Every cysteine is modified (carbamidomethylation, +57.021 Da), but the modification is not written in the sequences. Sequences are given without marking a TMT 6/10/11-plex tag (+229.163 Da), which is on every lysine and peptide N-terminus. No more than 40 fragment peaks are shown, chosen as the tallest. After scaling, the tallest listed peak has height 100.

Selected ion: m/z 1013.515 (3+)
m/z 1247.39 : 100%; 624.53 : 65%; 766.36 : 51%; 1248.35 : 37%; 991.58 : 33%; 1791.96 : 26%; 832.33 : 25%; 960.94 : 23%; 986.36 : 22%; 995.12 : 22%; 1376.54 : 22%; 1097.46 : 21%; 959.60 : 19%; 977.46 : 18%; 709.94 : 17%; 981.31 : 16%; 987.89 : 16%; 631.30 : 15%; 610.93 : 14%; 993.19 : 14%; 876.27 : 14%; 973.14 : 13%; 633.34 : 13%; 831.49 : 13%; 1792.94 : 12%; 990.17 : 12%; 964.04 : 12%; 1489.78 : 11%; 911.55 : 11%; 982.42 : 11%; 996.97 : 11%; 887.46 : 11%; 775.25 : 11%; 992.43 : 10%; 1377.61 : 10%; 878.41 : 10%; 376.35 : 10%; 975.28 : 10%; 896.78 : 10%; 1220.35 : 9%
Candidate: NTSVGSTSTGVESILEPCDEIEQK
Confidence in the match: near certain
Other contenders: none in contention
Modified residues: only the fixed ones | Elemental formula: C121[13C]8H214N30[15N]2O49S | Calculated monoisotopic mass: 3037.5167 Da | Cleavages seen: 10 of 23 | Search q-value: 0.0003 | Protein match: EEIG family member 2 (EEIG2, Q5T8I3) | Residues: 237-260 | Measured neutral mass: 3037.523 Da | Order not shown by the fragments: N1-V4, G5-T7, S8-T9, E12-I14, P17-I21, E22-Q23
What each peak is:
376.35 y1
633.34 y3
1247.39 y8
624.53 y8++
1376.54 y9
1489.78 y10
959.60 y14++
987.89 y15++
631.30 b4
876.27 b7
1220.35 b11
610.93 b11++
832.33 b15++
1791.96 b16
896.78 b16++
709.94 b13-H2O++
766.36 b14-H2O++
887.46 b16-H2O++
775.25 b6 or b14++
1248.35 y8 iso1
1377.61 y9 iso1
1792.94 b16 iso1

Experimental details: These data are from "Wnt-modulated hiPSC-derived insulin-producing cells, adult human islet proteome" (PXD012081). organism=Homo sapiens. The study tests whether modulating Wnt signalling (WNT3A, WNT4, WNT5A, WNT5B, WNT5A plus WNT5B, or the tankyrase inhibitor G007-LK) helps hiPSC-derived stage 7 insulin-producing cells mature toward adult human islets. Cells from three hiPSC lines at stages S6, S7 day 7, S7 day 14 and Wnt-modulated S7 cells, together with pooled adult human islets, were compared by TMT 11-plex global proteomics. Each LC-MS run is one basic-pH fraction of a multiplexed pool, so each run holds all conditions. Experimental condition: run type: fraction series; material: hiPSC-derived pancreatic endocrine cells and adult pancreatic islets (mixed in TMT pool); extract: basic pH reversed-phase peptide fraction. The sample was digested using trypsin. Setup: Orbitrap Fusion, CID. Fragment tolerance: 0.5 m/z.